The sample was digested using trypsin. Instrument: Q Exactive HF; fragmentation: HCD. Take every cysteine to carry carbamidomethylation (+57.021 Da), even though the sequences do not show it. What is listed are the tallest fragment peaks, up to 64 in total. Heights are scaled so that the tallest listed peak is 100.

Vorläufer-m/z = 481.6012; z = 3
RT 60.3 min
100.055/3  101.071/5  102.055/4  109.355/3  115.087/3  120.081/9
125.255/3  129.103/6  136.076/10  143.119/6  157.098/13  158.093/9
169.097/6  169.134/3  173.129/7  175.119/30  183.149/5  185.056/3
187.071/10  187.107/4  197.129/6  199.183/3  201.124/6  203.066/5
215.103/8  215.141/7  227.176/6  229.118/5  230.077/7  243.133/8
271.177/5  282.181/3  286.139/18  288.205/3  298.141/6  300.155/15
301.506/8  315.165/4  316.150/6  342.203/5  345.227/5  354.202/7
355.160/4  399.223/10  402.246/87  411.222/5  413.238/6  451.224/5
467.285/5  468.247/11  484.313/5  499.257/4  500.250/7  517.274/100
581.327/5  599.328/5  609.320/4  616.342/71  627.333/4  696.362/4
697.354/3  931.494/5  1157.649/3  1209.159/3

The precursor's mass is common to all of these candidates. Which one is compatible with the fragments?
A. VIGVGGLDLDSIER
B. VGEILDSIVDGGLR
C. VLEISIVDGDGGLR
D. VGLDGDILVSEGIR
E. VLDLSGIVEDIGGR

Option B, VGEILDSIVDGGLR.

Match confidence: 0.99
Matched peaks:
E immonium	102.06
a2+	129.10
b2+	157.10
y1-NH3+	158.09
int. SI-CO	173.13
y1+	175.12
int. DS-H2O	185.06
int. GE	187.07
int. VD-CO	187.11
int. IL-CO	199.18
int. SI	201.12
int. DS	203.07
int. VD	215.10
int. EI-CO	215.14
int. IL	227.18
int. LD	229.12
int. DGG	230.08
int. EI	243.13
y2-NH3+	271.18
b3+	286.14
y2+	288.21
int. LDS-H2O	298.14
y6-NH3++	300.16
int. LDS	316.15
int. ILD	342.20
y3+	345.23
b4+	399.22
y4+	402.25
int. GEIL	413.24
y5-H2O+	499.26
y5-NH3+	500.25
y5+	517.27
b6-H2O+	609.32
y6+	616.34
b6+	627.33
b7-H2O+	696.36
y9+	931.49
y11+	1157.65